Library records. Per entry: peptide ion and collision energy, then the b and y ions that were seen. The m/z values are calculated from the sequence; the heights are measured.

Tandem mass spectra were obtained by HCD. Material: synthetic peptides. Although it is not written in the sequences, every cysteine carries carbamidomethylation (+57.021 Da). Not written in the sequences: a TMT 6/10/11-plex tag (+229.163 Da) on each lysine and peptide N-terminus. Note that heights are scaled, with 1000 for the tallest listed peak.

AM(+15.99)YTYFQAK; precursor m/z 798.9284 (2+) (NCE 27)
```
(301.21,940) "b_1"
(376.28,970) "y_1"
(447.31,1000) "y_2"
(448.24,590) "b_2"
(575.37,690) "y_3"
(611.31,500) "b_3"
(712.35,520) "b_4"
(722.44,920) "y_4"
(875.42,510) "b_5"
(885.50,920) "y_5"
(986.55,690) "y_6"
(1022.49,420) "b_6"
(1149.61,420) "y_7"
(1221.58,360) "b_8"
(1296.65,360) "y_8"
```

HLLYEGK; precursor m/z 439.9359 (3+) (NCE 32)
```
(184.12,30) "b_1^2"
(217.15,50) "y_2^2"
(240.66,140) "b_2^2"
(297.20,140) "b_3^2"
(363.21,20) "y_4^2"
(367.23,680) "b_1"
(376.28,150) "y_1"
(378.73,30) "b_4^2"
(433.30,1000) "y_2"
(443.26,20) "b_5^2"
(480.31,980) "b_2"
(562.34,630) "y_3"
(593.40,570) "b_3"
(725.40,370) "y_4"
(756.46,60) "b_4"
(838.49,10) "y_5"
```

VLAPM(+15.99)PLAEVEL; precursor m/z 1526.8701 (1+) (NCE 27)
```
(329.24,160) "b_1"
(442.32,290) "b_2"
(513.36,1000) "b_3"
(757.45,550) "b_5"
(770.43,250) "y_7"
(967.58,390) "b_7"
(1014.52,750) "y_9"
(1038.62,310) "b_8"
(1085.55,290) "y_10"
(1167.66,410) "b_9"
(1266.73,470) "b_10"
(1395.78,320) "b_11"
```

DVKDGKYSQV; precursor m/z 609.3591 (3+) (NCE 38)
```
(118.09,13) "y_1"
(246.14,13) "y_2"
(345.20,316) "b_1"
(401.27,66) "b_3^2"
(444.27,105) "b_2"
(458.78,1000) "b_4^2"
(487.29,26) "b_5^2"
(665.92,39) "b_6^2"
(691.91,92) "y_8^2"
(741.44,263) "y_9^2"
(747.45,26) "b_7^2"
(790.97,39) "b_8^2"
(853.50,26) "y_5"
(910.52,329) "y_6"
(916.55,66) "b_4"
(1025.55,39) "y_7"
```

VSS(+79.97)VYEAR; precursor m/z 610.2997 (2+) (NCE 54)
```
(175.12,1000) "y_1"
(246.16,830) "y_2"
(329.24,430) "b_1"
(375.20,60) "y_3"
(416.27,200) "b_2"
(538.26,50) "y_4"
(637.33,30) "y_5"
```

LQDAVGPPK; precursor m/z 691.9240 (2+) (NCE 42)
```
(343.25,370) "b_1"
(376.28,420) "y_1"
(471.31,160) "b_2"
(473.33,330) "y_2"
(570.38,430) "y_3"
(586.34,1000) "b_3"
(627.40,650) "y_4"
(657.38,520) "b_4"
(726.47,90) "y_5"
(756.45,210) "b_5"
(797.51,120) "y_6"
(813.47,230) "b_6"
(910.52,20) "b_7"
(912.54,30) "y_7"
(1040.59,30) "y_8"
```

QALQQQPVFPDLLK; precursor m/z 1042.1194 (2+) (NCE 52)
```
(358.23,1000) "b_1"
(376.28,180) "y_1"
(429.27,600) "b_2"
(489.36,50) "y_2"
(542.35,210) "b_3"
(602.44,30) "y_3"
(670.41,110) "b_4"
(798.47,40) "b_5"
(814.52,20) "y_5"
(926.53,10) "b_6"
```

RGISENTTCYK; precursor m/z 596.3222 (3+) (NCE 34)
```
(350.19,180) "y_3^2"
(376.28,710) "y_1"
(386.27,40) "b_1"
(386.73,370) "b_5^2"
(443.75,360) "b_6^2"
(494.27,490) "b_7^2"
(539.34,960) "y_2"
(544.80,610) "b_8^2"
(624.81,300) "b_9^2"
(699.37,1000) "y_3"
(706.35,90) "b_10^2"
(772.45,70) "b_5"
(800.42,470) "y_4"
(886.49,100) "b_6"
(901.47,120) "y_5"
(1015.51,70) "y_6"
```

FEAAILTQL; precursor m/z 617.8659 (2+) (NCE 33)
```
(132.10,50) "y_1"
(260.16,110) "y_2"
(361.21,60) "y_3"
(377.24,20) "b_1"
(506.28,40) "b_2"
(577.32,120) "b_3"
(648.36,830) "b_4"
(761.44,1000) "b_5"
(874.52,370) "b_6"
(975.57,100) "b_7"
```